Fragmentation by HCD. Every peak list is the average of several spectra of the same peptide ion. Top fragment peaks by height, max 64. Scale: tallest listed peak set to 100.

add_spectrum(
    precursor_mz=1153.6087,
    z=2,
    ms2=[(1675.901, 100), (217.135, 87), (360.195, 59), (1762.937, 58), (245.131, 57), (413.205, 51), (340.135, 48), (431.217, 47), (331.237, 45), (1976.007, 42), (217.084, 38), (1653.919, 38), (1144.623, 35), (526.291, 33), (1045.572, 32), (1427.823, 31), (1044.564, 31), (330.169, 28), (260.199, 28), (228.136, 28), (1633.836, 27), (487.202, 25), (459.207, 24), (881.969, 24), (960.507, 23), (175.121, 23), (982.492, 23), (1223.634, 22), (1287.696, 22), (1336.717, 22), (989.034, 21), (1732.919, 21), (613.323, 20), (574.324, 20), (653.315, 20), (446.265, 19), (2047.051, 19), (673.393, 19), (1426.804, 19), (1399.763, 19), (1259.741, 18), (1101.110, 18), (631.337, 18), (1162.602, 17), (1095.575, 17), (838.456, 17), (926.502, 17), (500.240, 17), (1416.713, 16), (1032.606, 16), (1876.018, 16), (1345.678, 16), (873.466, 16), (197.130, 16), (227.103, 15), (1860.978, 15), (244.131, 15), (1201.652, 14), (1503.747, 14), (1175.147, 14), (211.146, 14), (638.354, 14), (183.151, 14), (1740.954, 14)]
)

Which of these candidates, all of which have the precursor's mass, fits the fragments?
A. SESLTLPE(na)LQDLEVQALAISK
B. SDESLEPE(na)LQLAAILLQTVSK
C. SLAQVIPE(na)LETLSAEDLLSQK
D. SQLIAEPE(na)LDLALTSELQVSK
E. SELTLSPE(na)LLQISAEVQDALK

Choice E (SELTLSPE(na)LLQISAEVQDALK). b and y ion matches: 6 for A, 0 for B, 0 for C, 1 for D and 24 for E.

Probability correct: 99%
Assigned peaks: y15 1675.901, y16 1762.937, b4-H2O 413.205, b4 431.217, y3 331.237, b18 1976.007, b2 217.084, parent-H2O^2+ 1144.623, b5-H2O 526.291, y19^2+ 1045.572, y13 1427.823, b3 330.169, y2 260.199, internal VQ 228.136, b15 1633.836, y16^2+ 881.969, y9 960.507, y18^2+ 989.034, b16 1732.919, b6-H2O 613.323, y5 574.324, y4 446.265, b19 2047.051, y6 673.393, b6 631.337, y15^2+ 838.456, y17 1876.018, b17 1860.978, y11 1201.652